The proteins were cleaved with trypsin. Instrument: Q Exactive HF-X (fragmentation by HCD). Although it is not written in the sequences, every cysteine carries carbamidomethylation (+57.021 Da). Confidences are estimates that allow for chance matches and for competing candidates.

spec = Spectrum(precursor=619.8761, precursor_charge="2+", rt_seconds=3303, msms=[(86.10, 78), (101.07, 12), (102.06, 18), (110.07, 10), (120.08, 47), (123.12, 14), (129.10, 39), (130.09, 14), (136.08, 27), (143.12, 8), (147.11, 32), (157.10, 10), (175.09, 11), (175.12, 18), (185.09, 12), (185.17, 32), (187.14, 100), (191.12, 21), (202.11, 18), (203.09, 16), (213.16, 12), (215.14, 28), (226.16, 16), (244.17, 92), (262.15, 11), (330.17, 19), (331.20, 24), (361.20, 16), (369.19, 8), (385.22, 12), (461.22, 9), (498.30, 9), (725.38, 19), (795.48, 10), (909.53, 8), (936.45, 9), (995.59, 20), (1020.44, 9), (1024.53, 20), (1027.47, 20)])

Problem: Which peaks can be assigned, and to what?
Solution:
  147.11 y1+ +K
  244.17 y2+ +P
  331.20 y3+ +S
  385.22 b3+ +RLD
  498.30 b4+ +L
  795.48 b7+ +PVT
  995.59 b9+ +IS
  129.10 y1-H2O+
  130.09 y1-NH3+
  226.16 y2-H2O+
  86.10 immonium L/I

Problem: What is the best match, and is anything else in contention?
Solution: {"RLDLPVTISPK": "99%"}

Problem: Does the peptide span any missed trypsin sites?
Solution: 1, namely after R1.

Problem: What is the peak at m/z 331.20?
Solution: The ion y3+ accounts for m/z 331.20: the last 3 residues (SPK), charge 1+.

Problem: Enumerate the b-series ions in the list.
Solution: b3, b4, b7 and b9.